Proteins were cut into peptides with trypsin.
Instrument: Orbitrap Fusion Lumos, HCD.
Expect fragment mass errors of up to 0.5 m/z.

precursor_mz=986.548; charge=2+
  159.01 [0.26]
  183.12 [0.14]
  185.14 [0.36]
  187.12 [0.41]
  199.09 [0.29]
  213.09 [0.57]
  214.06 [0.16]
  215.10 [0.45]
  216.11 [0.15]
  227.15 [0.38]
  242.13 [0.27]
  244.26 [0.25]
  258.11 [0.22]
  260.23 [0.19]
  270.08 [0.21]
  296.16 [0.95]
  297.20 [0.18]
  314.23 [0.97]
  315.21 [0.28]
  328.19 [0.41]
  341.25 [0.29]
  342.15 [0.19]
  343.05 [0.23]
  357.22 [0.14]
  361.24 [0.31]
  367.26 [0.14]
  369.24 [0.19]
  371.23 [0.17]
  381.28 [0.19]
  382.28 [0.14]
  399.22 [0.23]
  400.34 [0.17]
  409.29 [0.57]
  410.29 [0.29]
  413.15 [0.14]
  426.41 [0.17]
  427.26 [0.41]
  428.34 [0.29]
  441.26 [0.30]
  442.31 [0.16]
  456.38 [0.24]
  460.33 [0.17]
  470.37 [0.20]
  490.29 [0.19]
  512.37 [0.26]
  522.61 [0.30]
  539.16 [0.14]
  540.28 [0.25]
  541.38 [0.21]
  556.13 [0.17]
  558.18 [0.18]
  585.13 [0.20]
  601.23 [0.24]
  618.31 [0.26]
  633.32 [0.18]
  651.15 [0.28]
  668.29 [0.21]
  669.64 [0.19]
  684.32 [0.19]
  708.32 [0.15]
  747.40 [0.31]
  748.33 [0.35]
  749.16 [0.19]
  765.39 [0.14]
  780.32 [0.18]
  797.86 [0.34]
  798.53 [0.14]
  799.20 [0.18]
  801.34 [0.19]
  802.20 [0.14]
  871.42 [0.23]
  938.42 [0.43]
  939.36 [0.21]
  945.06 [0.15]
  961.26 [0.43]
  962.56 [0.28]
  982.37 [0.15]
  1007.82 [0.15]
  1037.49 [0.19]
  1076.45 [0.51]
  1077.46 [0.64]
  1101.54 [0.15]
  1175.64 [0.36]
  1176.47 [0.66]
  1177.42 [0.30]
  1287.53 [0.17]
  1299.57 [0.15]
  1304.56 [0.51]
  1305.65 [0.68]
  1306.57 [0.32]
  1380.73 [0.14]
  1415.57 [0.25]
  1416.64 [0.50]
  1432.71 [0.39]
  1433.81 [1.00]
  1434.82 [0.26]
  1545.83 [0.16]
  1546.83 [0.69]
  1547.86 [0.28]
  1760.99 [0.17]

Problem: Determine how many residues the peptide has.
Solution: Its length is 17 residues.

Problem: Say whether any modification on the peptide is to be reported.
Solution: No, there is none to report.

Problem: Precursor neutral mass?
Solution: The m/z less the proton mass (1.00728), all multiplied by 2, is 1971.081 Da.

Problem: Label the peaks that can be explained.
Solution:
185.14,a2+
213.09,b2+
242.13,y2-H2O+
260.23,y2+
296.16,b3-H2O+
314.23,b3+
361.24,y3+
399.22,a4+
409.29,b4-H2O+
427.26,b4+
490.29,y4+
512.37,a5+
540.28,b5+
601.23,y5-NH3+
618.31,y5+
668.29,b6+
747.40,y6+
780.32,b7-NH3+
961.26,y8+
1076.45,y9+
1175.64,y10+
1287.53,y11-NH3+
1304.56,y11+
1415.57,y12-NH3+
1432.71,y12+
1545.83,y13+

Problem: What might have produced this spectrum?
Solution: LVTLLQEVDTIEQETIK - secure, 99%

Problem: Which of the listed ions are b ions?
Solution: b2, b3, b4, b5 and b6.

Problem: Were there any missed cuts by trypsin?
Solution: Zero.